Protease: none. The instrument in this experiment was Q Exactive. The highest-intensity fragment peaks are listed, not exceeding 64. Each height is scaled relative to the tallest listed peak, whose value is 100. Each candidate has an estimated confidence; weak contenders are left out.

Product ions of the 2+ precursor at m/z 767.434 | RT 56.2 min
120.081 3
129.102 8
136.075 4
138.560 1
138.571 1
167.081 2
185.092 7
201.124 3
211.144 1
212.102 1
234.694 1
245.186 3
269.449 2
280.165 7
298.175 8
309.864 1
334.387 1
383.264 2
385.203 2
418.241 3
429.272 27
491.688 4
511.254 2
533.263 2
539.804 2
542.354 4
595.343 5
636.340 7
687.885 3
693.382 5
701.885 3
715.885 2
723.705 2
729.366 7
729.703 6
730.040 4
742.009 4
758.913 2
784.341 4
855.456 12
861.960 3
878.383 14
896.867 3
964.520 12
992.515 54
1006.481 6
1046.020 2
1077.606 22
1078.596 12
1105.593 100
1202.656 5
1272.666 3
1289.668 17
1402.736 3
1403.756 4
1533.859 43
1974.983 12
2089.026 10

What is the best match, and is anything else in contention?
MPRPLPYHLPSIL
Reliability: 0.99

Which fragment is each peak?
m/z 245.186: y2
m/z 429.272: y4
m/z 542.354: y5
m/z 385.203: b3
m/z 595.343: b5
m/z 855.456: b7
m/z 992.515: b8
m/z 1105.593: b9
m/z 1202.656: b10
m/z 1289.668: b11
m/z 701.885: b12²⁺
m/z 1272.666: b11-NH3
m/z 636.340: b11-H2O²⁺
m/z 693.382: b12-NH3²⁺
m/z 964.520: a8
m/z 1077.606: a9
m/z 758.913: precursor-NH3²⁺
m/z 1533.859: precursor
m/z 167.081: int(PS-H2O)
m/z 185.092: int(PS)
m/z 201.124: int(SI)
m/z 211.144: int(PL)
m/z 280.165: int(LPS-H2O)
m/z 298.175: int(LPS)
m/z 136.075: imm. Y

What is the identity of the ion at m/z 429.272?
m/z 429.272, ion y4, the last 4 residues (PSIL), charge 1+.

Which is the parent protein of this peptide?
Rho GTPase-activating protein 30 (ARHGAP30, Q7Z6I6), residues 245 to 257.